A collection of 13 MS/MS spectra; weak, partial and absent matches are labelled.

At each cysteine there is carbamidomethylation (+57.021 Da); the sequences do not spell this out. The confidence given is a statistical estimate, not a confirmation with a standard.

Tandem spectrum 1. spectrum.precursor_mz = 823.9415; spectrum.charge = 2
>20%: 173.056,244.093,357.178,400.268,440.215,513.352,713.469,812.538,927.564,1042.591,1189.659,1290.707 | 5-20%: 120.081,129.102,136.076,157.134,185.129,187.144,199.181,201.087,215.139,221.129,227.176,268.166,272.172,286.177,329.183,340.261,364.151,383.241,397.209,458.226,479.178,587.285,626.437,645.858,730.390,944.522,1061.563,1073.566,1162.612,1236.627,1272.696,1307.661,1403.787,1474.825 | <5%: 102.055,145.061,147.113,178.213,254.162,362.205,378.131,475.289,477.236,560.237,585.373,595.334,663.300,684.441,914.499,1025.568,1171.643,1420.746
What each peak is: y1 +K at 147.113; y3 +PR at 400.268; y4 +I at 513.352; y5 +L at 626.437; y6 +S at 713.469; y7 +V at 812.538; y8 +D at 927.564; y9 +D at 1042.591; y10 +F at 1189.659; y10++ at 595.334; y11 +T at 1290.707; y11++ at 645.858; y12 +L at 1403.787; y13 +A at 1474.825; y1-H2O at 129.102; y3-NH3 at 383.241; y9-NH3 at 1025.568; y10-H2O at 1171.643; y11-H2O at 1272.696; internal-AL-CO at 157.134; internal-AL at 185.129; internal-LT-CO at 187.144; internal-LI-CO at 199.181; internal-LT at 215.139; internal-LI at 227.176; internal-PR at 254.162; internal-ALT-H2O at 268.166; internal-ALT at 286.177; internal-LTF at 362.205; internal-TFD at 364.151; internal-FDD at 378.131; internal-LTFD at 477.236; internal-TFDD at 479.178; imm E at 102.055; imm F at 120.081
Peptide call: (ac)-EALTFDDVSLIPRK at M+1
ID confidence: 99%
Stretches of unproven order: P12-R13

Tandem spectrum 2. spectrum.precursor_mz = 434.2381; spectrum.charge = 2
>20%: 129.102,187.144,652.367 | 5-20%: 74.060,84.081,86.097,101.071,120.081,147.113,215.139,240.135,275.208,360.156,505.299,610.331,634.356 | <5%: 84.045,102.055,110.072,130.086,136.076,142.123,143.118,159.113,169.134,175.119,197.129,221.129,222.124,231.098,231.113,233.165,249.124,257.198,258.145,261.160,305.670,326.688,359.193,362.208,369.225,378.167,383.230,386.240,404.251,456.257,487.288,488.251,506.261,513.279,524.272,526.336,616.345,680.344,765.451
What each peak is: y1 +K at 147.113; y2 +K at 275.208; y3 +E at 404.251; y4 +T at 505.299; b2 +LT at 215.139; y1-H2O at 129.102; y1-NH3 at 130.086; y2-H2O at 257.198; y3-H2O at 386.240; y4-H2O at 487.288; b2-H2O at 197.129; a2 at 187.144; internal-TE at 231.098; internal-EK-H2O at 240.135; internal-EK at 258.145; internal-TEK at 359.193; imm T at 74.060; imm E-H2O at 84.045; imm K-NH3 at 84.081; imm L/I at 86.097; imm E at 102.055
Peptide call: LTM(ox)TEKK at M+1
ID confidence: 99%
Stretches of unproven order: L1-T2

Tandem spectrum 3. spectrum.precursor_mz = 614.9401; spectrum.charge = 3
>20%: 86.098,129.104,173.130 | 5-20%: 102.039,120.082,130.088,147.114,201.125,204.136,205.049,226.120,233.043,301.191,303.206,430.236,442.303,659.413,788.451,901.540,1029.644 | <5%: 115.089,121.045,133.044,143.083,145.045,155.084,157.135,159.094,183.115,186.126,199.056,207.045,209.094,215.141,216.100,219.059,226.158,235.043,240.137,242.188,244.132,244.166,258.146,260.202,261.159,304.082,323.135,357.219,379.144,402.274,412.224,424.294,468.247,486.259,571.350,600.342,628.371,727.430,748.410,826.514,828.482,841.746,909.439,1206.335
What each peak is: none
Peptide call: unidentified

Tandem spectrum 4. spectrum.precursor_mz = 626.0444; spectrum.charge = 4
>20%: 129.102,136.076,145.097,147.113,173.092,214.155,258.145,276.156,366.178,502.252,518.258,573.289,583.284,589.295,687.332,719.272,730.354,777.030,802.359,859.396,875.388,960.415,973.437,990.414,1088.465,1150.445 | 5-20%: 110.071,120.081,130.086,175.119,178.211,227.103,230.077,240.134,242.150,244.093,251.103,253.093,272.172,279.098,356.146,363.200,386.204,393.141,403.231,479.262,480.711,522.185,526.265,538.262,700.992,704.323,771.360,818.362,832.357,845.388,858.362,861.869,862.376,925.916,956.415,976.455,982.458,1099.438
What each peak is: y1 +K at 147.113; y3 +QQ at 403.231; y4 +D at 518.258; y5 +A at 589.295; y6 +D at 704.323; y7 +N at 818.362; y8 +G at 875.388; y9 +N(deam) at 990.414; y10 +C at 1150.445; y15++ at 861.869; y16++ +K at 925.916; y17++ +I at 982.458; y18+++ +H at 700.992; y20+++ +LD at 777.030; b2 +TA at 173.092; b5 +LDH at 538.262; y1-H2O at 129.102; y1-NH3 at 130.086; y2-NH3 at 258.145; y3-NH3 at 386.204; y8-NH3 at 858.362; a2 at 145.097; internal-LDH at 366.178; internal-LDHI at 479.262; imm H at 110.071; y15++ M+1 at 862.376
Peptide call: TALDHIKSELDKCN(deam)GNDADQQK
ID confidence: 98%
Stretches of unproven order: T1-A2, L3-D4, S8-K12

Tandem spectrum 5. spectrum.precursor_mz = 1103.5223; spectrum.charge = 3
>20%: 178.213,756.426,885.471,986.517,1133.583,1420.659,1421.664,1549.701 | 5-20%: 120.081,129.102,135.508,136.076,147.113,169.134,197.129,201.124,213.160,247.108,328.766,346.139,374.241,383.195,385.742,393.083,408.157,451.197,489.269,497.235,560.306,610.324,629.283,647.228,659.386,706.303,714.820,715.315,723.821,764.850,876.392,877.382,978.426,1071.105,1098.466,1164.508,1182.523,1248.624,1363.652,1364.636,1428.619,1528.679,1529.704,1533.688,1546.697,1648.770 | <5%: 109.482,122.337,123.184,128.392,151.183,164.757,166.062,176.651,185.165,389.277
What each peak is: none
Peptide call: unidentified

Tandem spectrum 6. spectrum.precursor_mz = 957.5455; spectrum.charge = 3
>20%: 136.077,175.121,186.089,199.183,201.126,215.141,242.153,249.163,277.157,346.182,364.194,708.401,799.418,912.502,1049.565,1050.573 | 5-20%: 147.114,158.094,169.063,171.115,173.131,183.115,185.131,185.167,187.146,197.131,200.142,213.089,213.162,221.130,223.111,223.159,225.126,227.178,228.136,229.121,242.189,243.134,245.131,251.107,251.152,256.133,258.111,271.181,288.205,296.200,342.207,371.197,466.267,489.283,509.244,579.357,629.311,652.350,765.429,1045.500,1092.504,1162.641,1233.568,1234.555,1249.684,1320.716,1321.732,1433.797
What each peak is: none
Peptide call: unidentified

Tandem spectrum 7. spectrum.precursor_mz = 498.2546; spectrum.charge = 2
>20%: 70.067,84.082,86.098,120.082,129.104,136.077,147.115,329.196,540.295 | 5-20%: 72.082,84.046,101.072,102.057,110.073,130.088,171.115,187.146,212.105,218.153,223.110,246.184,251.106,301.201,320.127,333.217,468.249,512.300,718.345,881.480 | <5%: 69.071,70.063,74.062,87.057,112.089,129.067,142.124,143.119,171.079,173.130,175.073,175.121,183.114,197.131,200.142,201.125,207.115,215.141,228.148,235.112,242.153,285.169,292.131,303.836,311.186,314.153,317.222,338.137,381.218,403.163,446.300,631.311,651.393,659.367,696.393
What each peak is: y1 +K at 147.115; y2 +V at 246.184; y3 +S at 333.217; y4 +I at 446.300; b4 at 403.163; y1-NH3 at 130.088; y4-NH3++ at 215.141; a2 at 129.104; imm V at 72.082; imm K-NH3 at 84.082; imm L/I at 86.098
Peptide call: GVMN(deam)M(ox)ISVK
ID confidence: 65%
Competing matches: GVM(ox)N(deam)MISVK 25%; GVMNM(ox)ISVK at M+1 10%

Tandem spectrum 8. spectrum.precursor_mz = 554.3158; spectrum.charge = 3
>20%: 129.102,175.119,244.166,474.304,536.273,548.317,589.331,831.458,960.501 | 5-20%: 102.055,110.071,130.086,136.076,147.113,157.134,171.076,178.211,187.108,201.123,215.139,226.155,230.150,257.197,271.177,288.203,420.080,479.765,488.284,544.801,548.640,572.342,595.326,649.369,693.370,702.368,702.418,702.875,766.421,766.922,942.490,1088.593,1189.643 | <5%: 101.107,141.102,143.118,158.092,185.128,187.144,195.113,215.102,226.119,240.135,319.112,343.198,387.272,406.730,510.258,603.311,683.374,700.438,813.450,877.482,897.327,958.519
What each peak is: none
Peptide call: no peptide assigned

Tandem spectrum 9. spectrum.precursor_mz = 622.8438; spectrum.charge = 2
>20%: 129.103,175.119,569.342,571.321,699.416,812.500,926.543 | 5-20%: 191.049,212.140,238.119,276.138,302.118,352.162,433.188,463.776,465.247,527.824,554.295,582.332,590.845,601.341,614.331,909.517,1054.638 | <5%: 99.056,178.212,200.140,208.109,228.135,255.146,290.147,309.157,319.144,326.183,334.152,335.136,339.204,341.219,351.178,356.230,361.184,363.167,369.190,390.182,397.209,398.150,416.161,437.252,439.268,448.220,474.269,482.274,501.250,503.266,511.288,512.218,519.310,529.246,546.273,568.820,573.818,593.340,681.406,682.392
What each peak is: y1 +R at 175.119; y2 +D at 290.147; y3 +A at 361.184; y4 +L at 474.269; y5 +P at 571.321; y6 +K at 699.416; y7 +I at 812.500; y8 +N at 926.543; y8++ at 463.776; y9 +K at 1054.638; y9++ at 527.824; y5-NH3 at 554.295; y6-H2O at 681.406; y6-NH3 at 682.392; y8-NH3 at 909.517; y9-NH3++ at 519.310; internal-NI-CO at 200.140; internal-NI at 228.135; internal-KNI at 356.230; internal-PLAD at 397.209
Peptide call: (ac)-M(ox)KNIKPLADR at M+1
ID confidence: 90%
Stretches of unproven order: none

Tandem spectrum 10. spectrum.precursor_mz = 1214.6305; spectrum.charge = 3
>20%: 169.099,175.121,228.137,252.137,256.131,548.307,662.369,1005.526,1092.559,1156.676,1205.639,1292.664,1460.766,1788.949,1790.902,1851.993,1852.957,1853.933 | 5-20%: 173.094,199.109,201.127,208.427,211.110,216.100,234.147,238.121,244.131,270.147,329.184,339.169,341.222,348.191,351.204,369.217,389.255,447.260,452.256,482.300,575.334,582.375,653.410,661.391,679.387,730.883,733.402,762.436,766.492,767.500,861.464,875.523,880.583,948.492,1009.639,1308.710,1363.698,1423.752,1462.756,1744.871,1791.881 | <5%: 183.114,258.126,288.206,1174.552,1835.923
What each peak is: none
Peptide call: no peptide assigned

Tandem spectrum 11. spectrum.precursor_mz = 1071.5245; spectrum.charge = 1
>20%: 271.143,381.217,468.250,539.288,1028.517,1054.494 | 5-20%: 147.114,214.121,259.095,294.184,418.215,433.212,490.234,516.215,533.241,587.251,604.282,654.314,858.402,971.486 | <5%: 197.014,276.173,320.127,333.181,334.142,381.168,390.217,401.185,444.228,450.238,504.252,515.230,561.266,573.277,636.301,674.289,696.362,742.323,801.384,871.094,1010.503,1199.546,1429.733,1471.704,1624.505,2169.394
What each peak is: y1 +K at 147.114; y2 +F at 294.184; y3 +S at 381.217; y4 +S at 468.250; y5 +A at 539.288; y6 +D at 654.314; y7 +F at 801.384; y8 +G at 858.402; y9 +L at 971.486; y2-H2O at 276.173; y4-H2O at 450.238; y6-H2O at 636.301; internal-GFD at 320.127; internal-FDA at 334.142; internal-LGFD at 433.212
Peptide call: (ac)-GLGFDASSFK at M+1
ID confidence: 99%
Stretches of unproven order: none

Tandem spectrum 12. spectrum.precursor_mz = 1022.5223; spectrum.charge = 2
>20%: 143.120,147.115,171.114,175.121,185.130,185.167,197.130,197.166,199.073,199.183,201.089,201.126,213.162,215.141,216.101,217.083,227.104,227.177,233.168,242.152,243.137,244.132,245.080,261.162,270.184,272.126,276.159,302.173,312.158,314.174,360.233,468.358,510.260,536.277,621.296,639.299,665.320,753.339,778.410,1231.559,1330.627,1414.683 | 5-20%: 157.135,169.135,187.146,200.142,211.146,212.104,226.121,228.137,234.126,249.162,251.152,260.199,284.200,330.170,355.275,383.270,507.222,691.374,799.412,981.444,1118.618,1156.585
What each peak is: none
Peptide call: no peptide assigned

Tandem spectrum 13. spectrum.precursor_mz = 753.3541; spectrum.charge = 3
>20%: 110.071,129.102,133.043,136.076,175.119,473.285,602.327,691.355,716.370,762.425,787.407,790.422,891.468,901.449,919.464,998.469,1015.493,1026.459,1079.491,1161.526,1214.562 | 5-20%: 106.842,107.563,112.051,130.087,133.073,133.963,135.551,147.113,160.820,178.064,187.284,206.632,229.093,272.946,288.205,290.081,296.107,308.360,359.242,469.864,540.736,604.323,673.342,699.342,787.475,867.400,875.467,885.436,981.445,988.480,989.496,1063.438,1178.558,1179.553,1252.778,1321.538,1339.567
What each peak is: y1 +R at 175.119; y2 +L at 288.205; y3 +A at 359.242; y4 +N at 473.285; y5 +E at 602.327; y6 +N at 716.370; y7 +A at 787.407; y8 +N at 901.449; y9 +N at 1015.493; y10 +Y at 1178.558; b5 at 604.323; b6 +S at 691.355; b7 +V at 790.422; b8 +E at 919.464; b9 +C at 1079.491; y6-NH3 at 699.342; y9-NH3 at 998.469; y10-NH3 at 1161.526; b6-H2O at 673.342; b11-NH3 at 1339.567; a7 at 762.425; a8 at 891.468; internal-NN at 229.093; internal-EC at 290.081; imm C(cam) at 133.043; imm Y at 136.076; y10 M+1 at 1179.553
Peptide call: VRGQYSVECYNNANENALR at M+1
ID confidence: 99%
Stretches of unproven order: V1-Y5

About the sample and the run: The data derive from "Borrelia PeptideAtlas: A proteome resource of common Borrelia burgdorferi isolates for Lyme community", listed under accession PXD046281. The biological material was derived from Borreliella burgdorferi. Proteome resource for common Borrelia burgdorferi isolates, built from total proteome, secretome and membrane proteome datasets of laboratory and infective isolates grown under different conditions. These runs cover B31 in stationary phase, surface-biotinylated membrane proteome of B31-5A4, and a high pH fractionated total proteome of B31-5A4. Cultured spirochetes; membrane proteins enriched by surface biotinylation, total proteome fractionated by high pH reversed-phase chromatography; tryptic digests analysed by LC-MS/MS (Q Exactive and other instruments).